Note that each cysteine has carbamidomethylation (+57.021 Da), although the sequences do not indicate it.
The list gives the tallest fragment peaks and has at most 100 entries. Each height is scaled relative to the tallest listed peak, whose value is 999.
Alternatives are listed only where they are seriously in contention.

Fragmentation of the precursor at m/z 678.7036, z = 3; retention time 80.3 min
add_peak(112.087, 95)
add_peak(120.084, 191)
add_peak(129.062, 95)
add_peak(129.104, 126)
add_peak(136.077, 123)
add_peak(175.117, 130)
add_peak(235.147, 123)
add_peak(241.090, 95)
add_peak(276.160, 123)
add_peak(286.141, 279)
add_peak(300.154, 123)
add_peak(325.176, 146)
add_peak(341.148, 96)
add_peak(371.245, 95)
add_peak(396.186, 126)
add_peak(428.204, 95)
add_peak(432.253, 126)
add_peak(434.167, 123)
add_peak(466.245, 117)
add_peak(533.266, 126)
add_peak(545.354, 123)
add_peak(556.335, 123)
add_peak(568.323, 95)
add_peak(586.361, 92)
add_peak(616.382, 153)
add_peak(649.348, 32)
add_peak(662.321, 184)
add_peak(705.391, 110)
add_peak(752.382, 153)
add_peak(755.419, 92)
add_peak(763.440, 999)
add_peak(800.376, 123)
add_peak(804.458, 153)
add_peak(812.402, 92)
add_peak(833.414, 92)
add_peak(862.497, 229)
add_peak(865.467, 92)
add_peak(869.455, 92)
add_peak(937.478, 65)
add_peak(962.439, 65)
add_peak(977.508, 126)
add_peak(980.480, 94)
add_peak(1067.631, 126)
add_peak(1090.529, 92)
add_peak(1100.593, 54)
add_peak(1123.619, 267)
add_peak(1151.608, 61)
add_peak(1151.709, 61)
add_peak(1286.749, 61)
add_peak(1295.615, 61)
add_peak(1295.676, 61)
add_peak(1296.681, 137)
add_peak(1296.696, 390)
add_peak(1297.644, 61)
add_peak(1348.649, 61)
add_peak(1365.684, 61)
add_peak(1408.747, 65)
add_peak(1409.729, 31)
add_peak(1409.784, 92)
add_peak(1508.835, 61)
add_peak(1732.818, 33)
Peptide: LGAGEVVIGDGGFVFALEKR
ID confidence: highly likely, 90%
Chemical formula: C93H148N24O27; Calculated monoisotopic mass: 2033.0946 Da; Share of listed intensity explained: 22%; Bonds covered: 5 of 19; Precursor neutral mass: 2033.089 Da
Fragment ions: imm R-NH3 (112.087); y1 (175.117); y3 (432.253); y6 (763.440); y10 (1123.619); y13 (1408.747)

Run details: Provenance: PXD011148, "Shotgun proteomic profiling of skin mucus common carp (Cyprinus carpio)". The sample was obtained from Cyprinus carpio. Recorded for this sample: material: skin mucus; treatment: Ichthyophthirius multifiliis exposure by cohabitation; time: 1 day post-exposure; group: exposed 1 day. The digesting enzyme was trypsin. The peptides were measured on TripleTOF 5600.